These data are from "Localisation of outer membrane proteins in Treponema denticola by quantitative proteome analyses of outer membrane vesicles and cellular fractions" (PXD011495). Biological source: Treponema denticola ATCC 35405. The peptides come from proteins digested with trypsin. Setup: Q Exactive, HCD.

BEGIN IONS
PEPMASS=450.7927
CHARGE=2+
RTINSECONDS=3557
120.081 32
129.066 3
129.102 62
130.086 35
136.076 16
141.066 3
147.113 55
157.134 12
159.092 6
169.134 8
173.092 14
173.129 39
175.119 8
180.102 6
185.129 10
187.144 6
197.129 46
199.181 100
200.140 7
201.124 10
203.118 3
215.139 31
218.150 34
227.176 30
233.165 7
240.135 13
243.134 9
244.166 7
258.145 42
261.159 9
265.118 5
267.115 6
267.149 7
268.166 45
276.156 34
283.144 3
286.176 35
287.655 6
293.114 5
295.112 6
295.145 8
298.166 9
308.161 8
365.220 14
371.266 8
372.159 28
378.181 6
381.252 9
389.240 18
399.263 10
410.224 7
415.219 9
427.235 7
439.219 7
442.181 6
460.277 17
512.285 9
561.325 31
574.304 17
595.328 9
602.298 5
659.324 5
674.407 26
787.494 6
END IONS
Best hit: LLITAIEK
Estimated probability: 99%
Alternative assignments: -
Modified residues: none | Formula: C42H77N9O12 | Precursor error: +1.9 ppm | Bond coverage: 7 of 7 | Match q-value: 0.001 | Neutral mass: 899.571 Da
Explained peaks: {"147.113": "y1", "276.156": "y2", "389.240": "y3", "460.277": "y4", "561.325": "y5", "674.407": "y6", "787.494": "y7", "227.176": "b2", "129.102": "y1-18", "130.086": "y1-17", "258.145": "y2-18", "199.181": "a2", "268.166": "internal-ITA-18", "286.176": "internal-ITA", "399.263": "internal-LITA", "415.219": "internal-TAIE"}